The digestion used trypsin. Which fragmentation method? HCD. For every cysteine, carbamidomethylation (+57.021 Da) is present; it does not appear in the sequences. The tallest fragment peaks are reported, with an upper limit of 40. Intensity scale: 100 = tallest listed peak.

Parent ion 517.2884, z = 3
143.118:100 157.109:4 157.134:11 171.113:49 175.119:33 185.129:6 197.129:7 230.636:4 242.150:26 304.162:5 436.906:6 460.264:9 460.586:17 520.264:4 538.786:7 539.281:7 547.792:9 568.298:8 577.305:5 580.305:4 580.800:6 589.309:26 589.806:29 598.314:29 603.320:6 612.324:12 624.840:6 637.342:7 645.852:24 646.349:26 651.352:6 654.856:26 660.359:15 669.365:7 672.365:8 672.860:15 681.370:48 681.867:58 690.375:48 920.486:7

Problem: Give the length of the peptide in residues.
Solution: A total of 13 residues.

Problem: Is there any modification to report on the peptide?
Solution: No, none to report.

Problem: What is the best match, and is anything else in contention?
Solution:
1) GLALTYSLRDRER [high]

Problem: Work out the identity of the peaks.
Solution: 143.12 is a2+ | 157.11 is y1-H2O+ | 157.13 is int(LA-CO) | 171.11 is b2+ | 175.12 is y1+ | 185.13 is int(LA) | 230.64 is y3++ | 242.15 is b3+ | 304.16 is y2+ | 436.91 is y10+++ | 460.26 is y3+ | 460.59 is y11+++ | 538.79 is y8-H2O++ | 539.28 is y8-NH3++ | 547.79 is y8++ | 589.31 is y9-H2O++ | 589.81 is y9-NH3++ | 598.31 is y9++ | 645.85 is y10-H2O++ | 646.35 is y10-NH3++ | 654.86 is y10++ | 681.37 is y11-H2O++ | 681.87 is y11-NH3++ | 690.38 is y11++